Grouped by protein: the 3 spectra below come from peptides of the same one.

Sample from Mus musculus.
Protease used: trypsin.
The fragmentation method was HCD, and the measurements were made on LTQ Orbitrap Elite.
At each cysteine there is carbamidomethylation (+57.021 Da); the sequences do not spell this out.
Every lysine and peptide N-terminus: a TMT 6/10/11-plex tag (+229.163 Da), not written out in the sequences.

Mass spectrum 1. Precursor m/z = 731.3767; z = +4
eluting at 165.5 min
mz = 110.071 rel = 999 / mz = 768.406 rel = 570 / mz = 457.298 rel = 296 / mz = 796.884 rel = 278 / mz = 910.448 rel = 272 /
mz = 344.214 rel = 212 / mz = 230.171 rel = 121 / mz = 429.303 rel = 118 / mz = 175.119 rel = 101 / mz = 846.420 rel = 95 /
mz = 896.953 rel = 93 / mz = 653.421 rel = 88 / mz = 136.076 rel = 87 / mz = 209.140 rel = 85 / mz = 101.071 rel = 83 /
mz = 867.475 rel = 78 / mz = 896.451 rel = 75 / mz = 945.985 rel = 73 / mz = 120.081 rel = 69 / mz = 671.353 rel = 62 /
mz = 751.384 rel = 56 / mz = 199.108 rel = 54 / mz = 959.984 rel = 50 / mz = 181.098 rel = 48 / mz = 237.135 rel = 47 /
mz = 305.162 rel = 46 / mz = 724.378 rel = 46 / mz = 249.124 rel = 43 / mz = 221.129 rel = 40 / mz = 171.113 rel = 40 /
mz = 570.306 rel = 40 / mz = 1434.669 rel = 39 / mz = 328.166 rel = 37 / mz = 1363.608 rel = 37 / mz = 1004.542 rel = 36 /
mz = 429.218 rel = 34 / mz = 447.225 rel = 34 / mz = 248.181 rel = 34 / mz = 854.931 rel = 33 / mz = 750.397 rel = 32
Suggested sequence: NIPVYECERSDVQVHVPTFTFR
Match confidence: near certain
Lower-ranked matches: none in contention
Annotated peaks:
- immonium Q, 101.071
- immonium H, 110.071
- immonium F, 120.081
- immonium Y, 136.076
- PT-CO internal, 171.113
- y(1), 175.119
- PT-H2O internal, 181.098
- PT internal, 199.108
- VH-CO internal, 209.140
- TF-CO internal, 221.129
- cleaved tag, 230.171
- VH internal, 237.135
- TF internal, 249.124
- y(2)-NH3, 305.162
- b(1), 344.214
- a(2), 429.303
- PTFT internal, 447.225
- b(2), 457.298
- y(4), 570.306
- b(4), 653.421
- y(5), 671.353
- y(6)-H2O, 750.397
- b(17)³⁺, 751.384
- y(6), 768.406
- b(11)²⁺, 796.884
- b(12)²⁺, 846.420
- y(7), 867.475
- b(13)²⁺, 910.448
- b(14)²⁺, 959.984
- y(8), 1004.542

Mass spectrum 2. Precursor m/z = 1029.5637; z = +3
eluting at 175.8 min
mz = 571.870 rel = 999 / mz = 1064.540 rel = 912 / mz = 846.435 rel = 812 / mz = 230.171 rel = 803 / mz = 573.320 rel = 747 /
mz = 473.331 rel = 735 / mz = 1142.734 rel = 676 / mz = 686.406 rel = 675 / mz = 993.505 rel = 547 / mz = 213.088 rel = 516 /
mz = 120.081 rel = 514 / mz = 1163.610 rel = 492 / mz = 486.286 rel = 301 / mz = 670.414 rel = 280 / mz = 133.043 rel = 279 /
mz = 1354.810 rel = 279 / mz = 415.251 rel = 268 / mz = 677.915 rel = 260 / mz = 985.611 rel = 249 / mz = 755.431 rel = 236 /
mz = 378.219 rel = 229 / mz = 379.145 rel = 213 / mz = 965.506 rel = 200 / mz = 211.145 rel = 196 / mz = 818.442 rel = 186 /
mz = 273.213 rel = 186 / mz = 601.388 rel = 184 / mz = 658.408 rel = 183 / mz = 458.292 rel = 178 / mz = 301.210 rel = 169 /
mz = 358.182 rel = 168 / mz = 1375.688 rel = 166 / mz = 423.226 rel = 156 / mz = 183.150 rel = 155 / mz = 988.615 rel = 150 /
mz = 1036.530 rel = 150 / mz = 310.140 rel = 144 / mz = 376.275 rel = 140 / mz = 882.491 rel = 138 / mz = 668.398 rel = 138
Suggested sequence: ANASICFAVPDPLM(ox)PDPSKQPK
Match confidence: near certain
Lower-ranked matches: none in contention
Annotated peaks:
- immonium F, 120.081
- immonium C(cam), 133.043
- PL-CO internal, 183.150
- PL internal, 211.145
- PD internal, 213.088
- cleaved tag, 230.171
- a(1), 273.213
- b(1), 301.210
- PDP internal, 310.140
- PLM(ox) internal, 358.182
- y(1), 376.275
- CFA internal, 379.145
- b(2), 415.251
- PDPL internal, 423.226
- a(3), 458.292
- y(2), 473.331
- b(3), 486.286
- y(6)²⁺, 571.870
- b(4), 573.320
- y(3), 601.388
- a(5), 658.408
- b(5)-H2O, 668.398
- PSKQ internal, 670.414
- y(8)²⁺, 677.915
- b(5), 686.406
- a(6), 818.442
- b(6), 846.435
- PDPSKQ internal, 882.491
- a(7), 965.506
- b(7), 993.505
- b(8), 1064.540
- y(6), 1142.734
- b(9), 1163.610
- y(8), 1354.810
- b(11), 1375.688

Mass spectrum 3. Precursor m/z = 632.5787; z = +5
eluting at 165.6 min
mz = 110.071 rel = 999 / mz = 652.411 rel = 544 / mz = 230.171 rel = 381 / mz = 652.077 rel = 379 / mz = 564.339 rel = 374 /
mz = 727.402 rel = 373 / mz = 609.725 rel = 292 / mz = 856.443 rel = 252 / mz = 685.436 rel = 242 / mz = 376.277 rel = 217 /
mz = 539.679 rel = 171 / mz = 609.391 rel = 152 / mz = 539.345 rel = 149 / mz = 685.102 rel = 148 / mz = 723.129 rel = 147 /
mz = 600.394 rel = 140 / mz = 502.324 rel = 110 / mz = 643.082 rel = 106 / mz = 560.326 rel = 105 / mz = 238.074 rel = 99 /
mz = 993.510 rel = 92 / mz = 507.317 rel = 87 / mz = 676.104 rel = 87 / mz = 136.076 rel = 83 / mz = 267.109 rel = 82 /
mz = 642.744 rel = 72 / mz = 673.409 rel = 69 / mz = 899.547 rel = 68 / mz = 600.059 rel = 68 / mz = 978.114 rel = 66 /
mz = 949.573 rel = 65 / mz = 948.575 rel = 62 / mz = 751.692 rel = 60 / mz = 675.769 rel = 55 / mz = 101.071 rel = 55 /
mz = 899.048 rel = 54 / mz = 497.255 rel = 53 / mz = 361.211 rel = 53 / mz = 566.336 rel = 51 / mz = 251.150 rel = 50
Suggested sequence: MITAKPGKTPIQVLHEYGMK
Match confidence: near certain
Lower-ranked matches: none in contention
Annotated peaks:
- immonium Q, 101.071
- immonium H, 110.071
- immonium Y, 136.076
- cleaved tag, 230.171
- LH internal, 251.150
- HE internal, 267.109
- b(1), 361.211
- y(1), 376.277
- y(6)²⁺, 497.255
- b(5)²⁺, 502.324
- y(2), 507.317
- b(9)³⁺, 539.345
- b(9)³⁺ M+1, 539.679
- y(3), 564.339
- b(11)³⁺, 609.391
- b(11)³⁺ M+1, 609.725
- b(12)³⁺, 652.077
- b(12)³⁺ M+1, 652.411
- b(13)³⁺, 685.102
- b(13)³⁺ M+1, 685.436
- y(4), 727.402
- y(5), 856.443
- y(6), 993.510

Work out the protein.
Interferon-inducible double-stranded RNA-dependent protein kinase activator A (Prkra, Q9WTX2).

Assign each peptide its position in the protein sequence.
MITAKPGKTPIQVLHEYGMK (26-45), NIPVYECERSDVQVHVPTFTFR (48-69), ANASICFAVPDPLMPDPSKQPK (101-122).

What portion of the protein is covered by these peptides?
64 of 313 residues covered (20%).